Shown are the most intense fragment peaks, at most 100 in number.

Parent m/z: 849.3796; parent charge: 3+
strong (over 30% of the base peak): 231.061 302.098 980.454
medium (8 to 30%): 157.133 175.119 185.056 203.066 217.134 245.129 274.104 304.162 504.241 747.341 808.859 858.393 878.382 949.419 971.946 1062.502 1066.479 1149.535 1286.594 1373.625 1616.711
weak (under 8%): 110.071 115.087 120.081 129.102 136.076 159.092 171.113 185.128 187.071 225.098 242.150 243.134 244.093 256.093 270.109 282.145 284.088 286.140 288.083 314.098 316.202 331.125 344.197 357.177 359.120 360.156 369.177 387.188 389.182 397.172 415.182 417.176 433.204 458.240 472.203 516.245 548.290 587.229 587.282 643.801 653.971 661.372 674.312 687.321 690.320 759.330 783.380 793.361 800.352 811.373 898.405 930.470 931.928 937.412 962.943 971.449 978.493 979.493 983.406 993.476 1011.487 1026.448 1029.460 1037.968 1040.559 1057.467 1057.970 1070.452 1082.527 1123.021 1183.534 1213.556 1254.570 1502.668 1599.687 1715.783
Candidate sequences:
#1 DDALGDPFVNESHSLAMGWAEER	99%
Modifications: none
Monoisotopic mass: 2545.1180 Da
Matched intensity: 87%
Cleavages seen: 21 of 22
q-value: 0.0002
Peak identities:
110.071	imm H
120.081	imm F
157.133	int. AL-CO
159.092	imm W
171.113	int. LG
175.119	y(1)
185.128	int. AL
187.071	int. DA
203.066	a(2)
217.134	int. PF-CO
225.098	int. SH
231.061	b(2)
242.150	int. ALG
244.093	int. NE
245.129	int. PF
270.109	int. GDP
274.104	a(3)
284.088	b(3)-H2O
286.140	int. LGD
302.098	b(3)
304.162	y(2)
331.125	int. NES
344.197	int. PFV
357.177	int. DALG
360.156	int. DPF
387.188	a(4)
397.172	b(4)-H2O
415.182	b(4)
417.176	int. GDPF
433.204	y(3)
458.240	int. PFVN
472.203	b(5)
504.241	y(4)
587.229	b(6)
587.282	int. PFVNE
643.801	y(11)++
674.312	int. PFVNES
687.321	y(12)++
690.320	y(5)
747.341	y(6)
800.352	y(14)-NH3++
808.859	y(14)++
858.393	y(15)++
878.382	y(7)
931.928	y(16)++
949.419	y(8)
971.449	y(17)-H2O++
971.946	y(17)-NH3++
980.454	y(17)++
1026.448	b(10)-H2O
1029.460	y(18)-NH3++
1037.968	y(18)++
1057.467	b(20)++
1057.970	y(19)-NH3++
1062.502	y(9)
1066.479	y(19)++
1123.021	y(20)++
1149.535	y(10)
1286.594	y(11)
1373.625	y(12)
1502.668	y(13)
1599.687	y(14)-NH3
1616.711	y(14)
1715.783	y(15)

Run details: The digest was prepared with trypsin. Acquisition details: instrument Orbitrap Exploris 480, fragmentation HCD.